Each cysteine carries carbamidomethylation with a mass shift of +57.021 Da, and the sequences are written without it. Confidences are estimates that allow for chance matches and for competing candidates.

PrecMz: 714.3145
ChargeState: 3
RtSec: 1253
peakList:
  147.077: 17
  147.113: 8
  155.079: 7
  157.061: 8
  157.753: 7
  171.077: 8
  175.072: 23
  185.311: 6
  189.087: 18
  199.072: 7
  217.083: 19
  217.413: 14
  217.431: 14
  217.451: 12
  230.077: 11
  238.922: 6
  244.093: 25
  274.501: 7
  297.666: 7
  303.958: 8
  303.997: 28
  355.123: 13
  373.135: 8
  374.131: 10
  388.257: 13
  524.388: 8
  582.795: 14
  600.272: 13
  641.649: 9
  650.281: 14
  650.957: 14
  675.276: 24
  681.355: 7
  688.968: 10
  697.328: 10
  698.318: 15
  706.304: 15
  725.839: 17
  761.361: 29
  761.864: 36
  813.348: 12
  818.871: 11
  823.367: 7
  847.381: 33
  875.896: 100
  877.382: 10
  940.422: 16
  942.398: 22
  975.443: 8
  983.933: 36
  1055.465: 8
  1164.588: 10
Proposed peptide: SSSEGGDAGNDTRN(deam)TTSDLQK
Assignment confidence: strong
Formula: C81H133N27O41 | Precursor error: +3.0 ppm | Intensity explained: 62% | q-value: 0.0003 | Protein's organism: Bos taurus | Observed mass: 2139.922 Da
Ion assignments: 147.113 [y1], 388.257 [y3], 1164.588 [y10], 582.795 [y10^2], 697.328 [y12^2], 725.839 [y13^2], 761.361 [y14^2], 818.871 [y15^2], 847.381 [y16^2], 875.896 [y17^2], 940.422 [y18^2], 983.933 [y19^2], 175.072 [b2], 675.276 [b14^2], 157.061 [b2-18], 244.093 [b3-18], 373.135 [b4-18], 147.077 [a2], 171.077 [int(TS-18)], 189.087 [int(TS)], 199.072 [int(SE-18)], 217.083 [int(SE)], 230.077 [int(ND)], 761.864 [y14^2 iso1]

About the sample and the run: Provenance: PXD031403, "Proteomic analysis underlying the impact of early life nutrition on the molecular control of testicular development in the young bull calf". The material is from Bos taurus. The sample: material: testes parenchyma. Digestion: trypsin. Tandem mass spectra were obtained on Q Exactive by means of HCD fragmentation.